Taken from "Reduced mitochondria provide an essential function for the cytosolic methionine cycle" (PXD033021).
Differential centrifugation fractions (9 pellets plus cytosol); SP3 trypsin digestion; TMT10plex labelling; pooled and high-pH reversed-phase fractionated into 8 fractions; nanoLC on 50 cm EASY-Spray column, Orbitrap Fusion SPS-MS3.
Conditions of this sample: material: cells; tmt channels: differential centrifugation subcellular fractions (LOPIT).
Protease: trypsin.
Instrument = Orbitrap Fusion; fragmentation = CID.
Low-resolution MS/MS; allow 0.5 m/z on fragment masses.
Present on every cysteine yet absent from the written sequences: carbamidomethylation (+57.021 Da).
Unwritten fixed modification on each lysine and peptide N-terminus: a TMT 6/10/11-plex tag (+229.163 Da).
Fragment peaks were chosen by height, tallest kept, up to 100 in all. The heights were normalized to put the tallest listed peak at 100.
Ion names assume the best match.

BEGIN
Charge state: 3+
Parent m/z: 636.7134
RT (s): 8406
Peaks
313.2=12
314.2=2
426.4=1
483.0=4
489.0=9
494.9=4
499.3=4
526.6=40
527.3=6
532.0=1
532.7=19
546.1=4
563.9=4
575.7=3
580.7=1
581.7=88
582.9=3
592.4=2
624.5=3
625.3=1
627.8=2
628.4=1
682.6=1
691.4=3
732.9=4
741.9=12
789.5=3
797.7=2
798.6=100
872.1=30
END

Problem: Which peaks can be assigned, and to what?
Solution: 313.2 is y2 +FF | 527.3 is y4 +TL | 499.3 is b5^2 | 563.9 is b6^2 +E | 691.4 is b9^2 +GPT | 741.9 is b10^2 +T | 798.6 is b11^2 +L | 872.1 is b12^2 +F | 732.9 is b10-18^2

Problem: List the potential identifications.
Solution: TKPLVEGPTTLFF
Confidence: 99%
Lower-ranked matches: none

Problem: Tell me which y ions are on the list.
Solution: y2 and y4.

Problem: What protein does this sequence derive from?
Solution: C2H2-type domain-containing protein (PAPYR_4384, A0ABQ8UMF1), residues 34 to 46.

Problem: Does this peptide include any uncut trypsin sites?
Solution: The peptide contains none.